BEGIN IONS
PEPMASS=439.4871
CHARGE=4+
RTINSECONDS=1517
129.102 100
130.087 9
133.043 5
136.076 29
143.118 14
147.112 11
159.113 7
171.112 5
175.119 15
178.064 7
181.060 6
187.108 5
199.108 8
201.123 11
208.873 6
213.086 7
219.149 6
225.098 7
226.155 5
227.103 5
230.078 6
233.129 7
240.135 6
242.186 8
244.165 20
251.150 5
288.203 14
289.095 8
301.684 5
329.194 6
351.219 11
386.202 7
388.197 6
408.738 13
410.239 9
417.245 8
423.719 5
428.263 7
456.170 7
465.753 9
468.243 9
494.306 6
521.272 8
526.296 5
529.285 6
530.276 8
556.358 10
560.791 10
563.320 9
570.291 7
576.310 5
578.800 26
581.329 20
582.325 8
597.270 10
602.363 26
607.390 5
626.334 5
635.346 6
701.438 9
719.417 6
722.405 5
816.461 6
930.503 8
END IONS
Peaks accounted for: 175.119: y1 +R, 288.203: y2 +I, 417.245: y3 +E, 602.363: y5 +GK, 301.684: y5^2+, 701.438: y6 +V, 351.219: y6^2+, 816.461: y7 +D, 408.738: y7^2+, 930.503: y8 +N, 465.753: y8^2+, 530.276: y9^2+ +E, 578.800: y10^2+ +P, 386.202: y10^3+, 635.346: y11^2+ +L, 521.272: y9-H2O^2+, 570.291: y10-NH3^2+, 626.334: y11-H2O^2+, 468.243: b4-H2O, 581.329: b5-H2O, 456.170: internal PEND
Candidates:
#1 EDLKLPENDVGKEIR, 0.99
Mods: none | Elemental formula: C75H127N21O27 | Calculated monoisotopic mass: 1753.9210 Da | Explained intensity: 34% | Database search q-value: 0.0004 | Residues whose order the peaks leave open: E1-K4, G11-K12

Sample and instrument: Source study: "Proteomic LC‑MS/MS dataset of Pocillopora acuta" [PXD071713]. In terms of species, the sample is from Pocillopora acuta. Conditions of this sample: material: whole larvae (pool of 10); time: planula larva. Enzyme: trypsin. Spectra from Q Exactive HF, fragmentation method HCD.